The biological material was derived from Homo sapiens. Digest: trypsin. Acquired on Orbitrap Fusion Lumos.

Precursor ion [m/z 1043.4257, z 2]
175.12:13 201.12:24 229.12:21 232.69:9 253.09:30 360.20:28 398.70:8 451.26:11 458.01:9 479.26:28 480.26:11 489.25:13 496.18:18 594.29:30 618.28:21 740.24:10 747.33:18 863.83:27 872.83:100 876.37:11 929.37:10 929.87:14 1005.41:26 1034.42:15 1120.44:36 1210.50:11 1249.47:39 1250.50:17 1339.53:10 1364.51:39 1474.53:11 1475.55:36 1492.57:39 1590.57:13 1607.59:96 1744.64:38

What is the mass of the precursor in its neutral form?
Neutral mass = 2 × (m/z − 1.00728) = 2084.837 Da.

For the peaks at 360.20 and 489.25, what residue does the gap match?
The interval measures 129.05 and matches glutamate (E), residue mass 129.04.

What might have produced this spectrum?
DLIHDQDEDEEEEEGQR (99%)

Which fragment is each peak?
{"y1": 175.12, "a2": 201.12, "b2": 229.12, "internal HD": 253.09, "y3": 360.20, "a4": 451.26, "b4": 479.26, "y4": 489.25, "internal HDQD": 496.18, "b5": 594.29, "y5": 618.28, "y6": 747.33, "b14++": 863.83, "y14++": 872.83, "y7": 876.37, "y15++": 929.37, "y15++ isotope": 929.87, "y8": 1005.41, "precursor-H2O++": 1034.42, "y9": 1120.44, "b10": 1210.50, "y10": 1249.47, "b11": 1339.53, "y11": 1364.51, "y12-H2O": 1474.53, "y12-NH3": 1475.55, "y12": 1492.57, "y13-NH3": 1590.57, "y13": 1607.59, "y14": 1744.64}

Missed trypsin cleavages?
The peptide contains none.

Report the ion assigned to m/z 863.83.
m/z 863.83 = b14++; the first 14 residues (DLIHDQDEDEEEEE), charge 2+.

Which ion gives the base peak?
The peak at m/z 872.83 belongs to y14++, i.e. the last 14 residues (HDQDEDEEEEEGQR), charge 2+.

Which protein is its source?
NSFL1 cofactor p47 (NSFL1C, Q9UNZ2), residues 77 to 93.